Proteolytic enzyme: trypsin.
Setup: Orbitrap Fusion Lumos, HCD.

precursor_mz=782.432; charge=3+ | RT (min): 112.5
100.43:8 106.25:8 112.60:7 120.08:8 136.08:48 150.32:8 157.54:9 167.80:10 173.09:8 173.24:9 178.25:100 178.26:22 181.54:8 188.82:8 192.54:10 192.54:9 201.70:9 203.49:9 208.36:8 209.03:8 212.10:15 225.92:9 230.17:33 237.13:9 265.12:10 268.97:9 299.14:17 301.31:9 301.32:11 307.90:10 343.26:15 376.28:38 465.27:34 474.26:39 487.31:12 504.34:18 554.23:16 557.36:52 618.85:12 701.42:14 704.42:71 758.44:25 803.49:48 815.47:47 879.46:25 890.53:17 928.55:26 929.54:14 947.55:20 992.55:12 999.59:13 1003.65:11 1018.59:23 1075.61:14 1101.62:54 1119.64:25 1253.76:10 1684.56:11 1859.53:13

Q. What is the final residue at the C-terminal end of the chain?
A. Lysine, written K.

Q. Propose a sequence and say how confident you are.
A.
- [TMT6plex]-IVDFVSGATYALGGNM[Oxidation]QK[TMT6plex] - high

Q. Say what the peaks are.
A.
120.08: F immonium
136.08: Y immonium
173.09: internal AT
230.17: tag ion
237.13: internal TY-CO
265.12: internal TY
343.26: b_1+
376.28: y_1+
487.31: y_2-NH3+
504.34: y_2+
557.36: b_3+
701.42: y_4-CH4SO+
704.42: b_4+
758.44: y_5-CH4SO+
803.49: b_5+
815.47: y_6-CH4SO+
879.46: y_6+
890.53: b_6+
928.55: y_7-CH4SO+
929.54: b_7-H2O+
947.55: b_7+
992.55: y_7+
999.59: y_8-CH4SO+
1018.59: b_8+
1101.62: b_9-H2O+
1119.64: b_9+